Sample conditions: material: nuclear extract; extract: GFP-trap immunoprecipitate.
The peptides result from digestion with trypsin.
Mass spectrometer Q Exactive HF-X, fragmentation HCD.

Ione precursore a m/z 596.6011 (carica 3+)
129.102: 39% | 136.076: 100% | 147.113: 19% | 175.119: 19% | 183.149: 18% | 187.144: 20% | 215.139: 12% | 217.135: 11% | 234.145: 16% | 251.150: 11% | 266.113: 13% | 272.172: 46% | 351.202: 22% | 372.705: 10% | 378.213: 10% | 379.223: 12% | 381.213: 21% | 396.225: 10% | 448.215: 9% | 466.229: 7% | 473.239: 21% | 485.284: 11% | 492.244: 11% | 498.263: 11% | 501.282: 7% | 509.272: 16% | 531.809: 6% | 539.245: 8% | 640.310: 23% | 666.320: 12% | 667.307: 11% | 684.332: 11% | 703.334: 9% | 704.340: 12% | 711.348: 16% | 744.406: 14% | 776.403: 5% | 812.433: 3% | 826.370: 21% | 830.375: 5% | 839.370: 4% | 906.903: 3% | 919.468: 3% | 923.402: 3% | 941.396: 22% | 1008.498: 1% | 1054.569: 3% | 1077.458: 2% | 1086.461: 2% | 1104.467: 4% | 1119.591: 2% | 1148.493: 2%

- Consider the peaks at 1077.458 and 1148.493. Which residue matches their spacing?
  The separation is 71.035, consistent with alanine (A) at residue mass 71.037.

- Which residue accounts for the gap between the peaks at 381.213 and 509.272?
  The match is glutamine (Q): gap 128.059, residue mass 128.059.

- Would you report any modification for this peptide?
  Modifications to report: none.

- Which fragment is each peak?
  y1 +K: 147.113
y2 +S: 234.145
y3 +F: 381.213
y4 +Q: 509.272
y5 +M: 640.310
y6 +A: 711.348
y7 +D: 826.370
y8 +D: 941.396
y9 +Y: 1104.467
y15 2+: 830.375
b4: 396.225
b7 +SSN: 684.332
b10 +YDD: 1077.458
b11 +A: 1148.493
y1-H2O: 129.102
y4-NH3: 492.244
y8-H2O: 923.402
y9-H2O: 1086.461
b3-NH3: 266.113
b4-H2O: 378.213
b5-NH3: 466.229
b7-H2O: 666.320
b7-NH3: 667.307
imm. Y: 136.076

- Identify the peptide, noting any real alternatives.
  QGPISSNYDDAMQFSK
Conf.: confident

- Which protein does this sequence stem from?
  Zinc finger protein 281 (Znf281, Q99LI5), residues 521 to 536.

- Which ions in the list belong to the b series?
  b4, b7, b10 and b11.

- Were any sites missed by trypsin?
  None present.